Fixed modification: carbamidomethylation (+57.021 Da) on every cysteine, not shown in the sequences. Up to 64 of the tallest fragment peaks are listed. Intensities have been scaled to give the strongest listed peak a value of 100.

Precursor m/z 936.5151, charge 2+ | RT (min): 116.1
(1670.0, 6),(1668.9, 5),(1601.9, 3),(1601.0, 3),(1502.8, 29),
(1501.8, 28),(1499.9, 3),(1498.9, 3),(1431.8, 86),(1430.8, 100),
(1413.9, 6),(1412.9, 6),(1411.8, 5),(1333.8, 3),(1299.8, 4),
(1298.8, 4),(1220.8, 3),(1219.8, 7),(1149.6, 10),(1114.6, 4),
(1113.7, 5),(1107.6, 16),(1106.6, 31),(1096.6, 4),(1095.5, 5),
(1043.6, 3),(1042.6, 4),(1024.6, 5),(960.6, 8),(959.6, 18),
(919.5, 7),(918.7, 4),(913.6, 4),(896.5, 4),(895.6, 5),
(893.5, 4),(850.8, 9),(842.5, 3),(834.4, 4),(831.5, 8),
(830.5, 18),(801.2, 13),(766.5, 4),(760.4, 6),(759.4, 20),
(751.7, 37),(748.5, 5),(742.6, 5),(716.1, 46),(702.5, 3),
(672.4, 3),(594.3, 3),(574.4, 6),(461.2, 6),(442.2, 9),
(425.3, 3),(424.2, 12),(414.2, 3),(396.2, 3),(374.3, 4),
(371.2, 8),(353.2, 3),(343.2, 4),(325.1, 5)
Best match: ATVVAPNLFEAGQLSGLGK, confident
Modified residues: none; Molecular formula: C84H138N22O26; Precursor mass error: +0.2 ppm; Bond coverage: 15 of 18; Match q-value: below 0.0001; Organism: Staphylococcus aureus; Neutral mass: 1871.016 Da; Residues the ladder does not order: A1-T2, G16-L17, G18-K19
Interpreted peaks: y4 at 374.3 | y5 at 461.2 | y6 at 574.4 | y7 at 702.5 | y8 at 759.4 | y9 at 830.5 | y10 at 959.6 | y11 at 1106.6 | y12 at 1219.8 | y13 at 1333.8 | y14 at 1430.8 | y14^2 at 716.1 | y15 at 1501.8 | y15^2 at 751.7 | y16 at 1601.0 | y16^2 at 801.2 | y17^2 at 850.8 | b4 at 371.2 | b5 at 442.2 | b8 at 766.5 | b9 at 913.6 | b10 at 1042.6 | b11 at 1113.7 | b13 at 1298.8 | b14 at 1411.8 | b15 at 1498.9 | b17 at 1668.9 | y14-H2O at 1412.9 | y14-NH3 at 1413.9 | b4-H2O at 353.2 | b5-H2O at 424.2 | b8-H2O at 748.5 | b9-H2O at 895.6 | b10-H2O at 1024.6 | b11-H2O at 1095.5 | a4 at 343.2 | a5 at 414.2 | y8 isotope at 760.4 | y9 isotope at 831.5 | y10 isotope at 960.6 | b10 isotope at 1043.6 | y11 isotope at 1107.6 | y12 isotope at 1220.8 | b13 isotope at 1299.8 | y14 isotope at 1431.8 | y15 isotope at 1502.8 | y16 isotope at 1601.9 | b17 isotope at 1670.0

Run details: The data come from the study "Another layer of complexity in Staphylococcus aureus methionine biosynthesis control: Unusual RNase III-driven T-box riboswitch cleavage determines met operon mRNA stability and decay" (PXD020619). This one is from Staphylococcus aureus subsp. aureus str. Newman. Protease for the digest: trypsin. Fragmentation method: CID. Low-resolution MS/MS; allow 0.5 m/z on fragment masses.